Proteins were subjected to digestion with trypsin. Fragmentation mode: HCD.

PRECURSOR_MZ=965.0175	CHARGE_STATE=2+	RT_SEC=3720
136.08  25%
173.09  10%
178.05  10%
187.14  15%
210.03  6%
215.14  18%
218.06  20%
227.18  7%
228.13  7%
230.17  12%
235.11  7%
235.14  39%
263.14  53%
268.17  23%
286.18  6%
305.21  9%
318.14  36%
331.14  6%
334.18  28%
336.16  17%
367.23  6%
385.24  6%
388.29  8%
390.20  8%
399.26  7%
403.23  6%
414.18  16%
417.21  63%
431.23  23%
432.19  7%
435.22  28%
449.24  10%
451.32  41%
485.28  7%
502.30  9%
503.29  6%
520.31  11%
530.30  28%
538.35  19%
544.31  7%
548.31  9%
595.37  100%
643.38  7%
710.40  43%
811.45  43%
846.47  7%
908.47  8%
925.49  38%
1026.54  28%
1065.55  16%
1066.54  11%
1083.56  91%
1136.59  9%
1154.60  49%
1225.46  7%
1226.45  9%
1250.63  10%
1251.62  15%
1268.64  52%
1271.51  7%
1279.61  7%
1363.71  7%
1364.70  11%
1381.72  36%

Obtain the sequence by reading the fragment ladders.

The precursor ion at m/z 965.0175 carries charge 2+, so its neutral mass is 1928.020 Da.

y ladder as read from the C-terminus, with water plus a proton (19.018) as the base:
y1 451.32: +432.30 = K(+304.21)
y2 538.35: +87.03 = S
y3 595.37: +57.02 = G
y4 710.40: +115.03 = D
y5 811.45: +101.05 = T
y6 925.49: +114.04 = N
y7 1026.54: +101.05 = T
y8 1083.56: +57.02 = G
y9 1154.60: +71.04 = A
y10 1268.64: +114.04 = N
y11 1381.72: +113.08 = L/I
Mass difference, last y ion to MH+: 547.31 = residues not identified by this step

b ions, from the N-terminus, starting at a proton (1.007):
b2 263.14: +262.13 = a gap consistent with V + Y
b3 334.18: +71.04 = A
b4 435.22: +101.04 = T
b5 548.31: +113.09 = L/I
b(n) 846.47: +298.16 = residues not identified by this step

Result: <gap 262.13>ATLLNAGTNTDGSK(tmtpro), incomplete where a mass is shown. Any L could be I.

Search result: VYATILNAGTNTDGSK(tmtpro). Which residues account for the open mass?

262.13: VY, 262.132 by calculation
Whole peptide: calculated 1928.018 Da, measured 1928.020.

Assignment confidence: confident
Peak identities: 595.37 = y3; 1083.56 = y8; 417.21 = b4-H2O; 263.14 = b2; 1268.64 = y10; 1154.60 = y9; 710.40 = y4; 811.45 = y5; 451.32 = y1; 235.14 = a2; 925.49 = y6; 318.14 = internal-YAT-H2O; 1381.72 = y11; 435.22 = b4; 530.30 = b5-H2O; 1026.54 = y7; 334.18 = b3; 136.08 = Imm-Y; 268.17 = internal-ATI-H2O; 538.35 = y2; 215.14 = internal-TI; 336.16 = internal-YAT; 1065.55 = y8-H2O; 187.14 = internal-TI-CO; 1251.62 = y10-NH3; 520.31 = a5; 1364.70 = y11-NH3; 1066.54 = y8-NH3; 173.09 = internal-AT; 449.24 = internal-YATI; 1250.63 = y10-H2O; 548.31 = b5; 305.21 = cleaved tag; 1136.59 = y9-H2O; 908.47 = y6-NH3; 235.11 = internal-YA; 846.47 = b8; 228.13 = internal-LN; 399.26 = internal-ATIL; 643.38 = b6-H2O; 227.18 = internal-IL; 1363.71 = y11-H2O; 286.18 = internal-ATI